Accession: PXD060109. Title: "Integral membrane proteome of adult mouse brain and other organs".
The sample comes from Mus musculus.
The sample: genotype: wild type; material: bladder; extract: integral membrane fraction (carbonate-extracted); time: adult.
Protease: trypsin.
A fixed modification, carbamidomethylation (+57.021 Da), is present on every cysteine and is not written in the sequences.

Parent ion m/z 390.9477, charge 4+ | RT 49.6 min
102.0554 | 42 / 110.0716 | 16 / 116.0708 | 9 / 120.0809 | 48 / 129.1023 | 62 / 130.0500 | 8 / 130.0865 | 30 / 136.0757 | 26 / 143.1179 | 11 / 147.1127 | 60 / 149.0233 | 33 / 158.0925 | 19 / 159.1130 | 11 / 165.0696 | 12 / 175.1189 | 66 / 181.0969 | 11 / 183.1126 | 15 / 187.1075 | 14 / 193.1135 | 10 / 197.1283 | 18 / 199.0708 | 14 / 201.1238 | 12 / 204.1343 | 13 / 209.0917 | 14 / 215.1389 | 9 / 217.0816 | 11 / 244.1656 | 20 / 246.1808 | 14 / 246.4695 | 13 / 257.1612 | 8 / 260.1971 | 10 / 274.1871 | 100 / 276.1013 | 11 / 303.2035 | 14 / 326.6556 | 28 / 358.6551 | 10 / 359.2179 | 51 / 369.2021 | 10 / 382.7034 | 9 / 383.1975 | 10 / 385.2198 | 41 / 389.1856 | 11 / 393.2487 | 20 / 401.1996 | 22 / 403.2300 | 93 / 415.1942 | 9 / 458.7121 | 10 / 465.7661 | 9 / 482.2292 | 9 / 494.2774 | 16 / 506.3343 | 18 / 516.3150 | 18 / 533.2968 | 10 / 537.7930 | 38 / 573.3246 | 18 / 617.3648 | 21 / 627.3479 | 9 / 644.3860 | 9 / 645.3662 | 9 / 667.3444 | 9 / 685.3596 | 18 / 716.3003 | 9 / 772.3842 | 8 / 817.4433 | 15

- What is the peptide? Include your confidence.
  SKHESM[Oxidation]ISELEVR 99%

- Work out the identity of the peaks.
  * 175.1189 = y1
* 274.1871 = y2
* 403.2300 = y3
* 516.3150 = y4
* 645.3662 = y5
* 482.2292 = b4
* 716.3003 = b6
* 358.6551 = b6 2+
* 415.1942 = b7 2+
* 458.7121 = b8 2+
* 158.0925 = y1-NH3
* 257.1612 = y2-NH3
* 385.2198 = y3-H2O
* 193.1135 = y3-H2O 2+
* 627.3479 = y5-H2O
* 102.0554 = imm E
* 110.0716 = imm H